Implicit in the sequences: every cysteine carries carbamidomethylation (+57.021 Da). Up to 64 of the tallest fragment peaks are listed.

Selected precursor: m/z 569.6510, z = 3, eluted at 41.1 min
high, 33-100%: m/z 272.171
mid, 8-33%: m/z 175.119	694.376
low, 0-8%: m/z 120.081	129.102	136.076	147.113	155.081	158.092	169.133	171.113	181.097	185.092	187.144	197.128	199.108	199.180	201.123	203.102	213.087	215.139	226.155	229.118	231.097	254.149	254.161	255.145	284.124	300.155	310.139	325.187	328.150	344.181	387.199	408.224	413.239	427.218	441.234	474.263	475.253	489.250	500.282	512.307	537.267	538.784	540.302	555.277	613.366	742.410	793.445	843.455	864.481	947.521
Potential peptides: {"VPTELPGVATEILDPR": "almost certain"}
PTMs: none; Mass error: +3.6 ppm; Cleavages seen: 12 of 15; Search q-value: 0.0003; Neutral mass: 1705.931 Da
Fragment matches: y1 175.12, y2 272.17, y3 387.20, y4 500.28, y5 613.37, y6 742.41, y7 843.46, b2 197.13, b4 427.22, b5 540.30, b7 694.38, b8 793.45, b9 864.48, y1-NH3 158.09, y2-H2O 254.16, y2-NH3 255.15, b10-H2O 947.52, a2 169.13, a5 512.31, internal-PG 155.08, internal-VA 171.11, internal-PT-H2O 181.10, internal-DP-CO 185.09, internal-PT 199.11, internal-LD-CO 201.12, internal-TE-CO 203.10, internal-DP 213.09, internal-LD 229.12, internal-TE 231.10, internal-PGV 254.15, internal-PTE-H2O 310.14, internal-PGVA 325.19, internal-PTE 328.15, internal-TEL 344.18, internal-PTEL 441.23, internal-PGVATE 555.28

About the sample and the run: Cleaved with trypsin. Fragmentation by HCD; spectra measured on Q Exactive.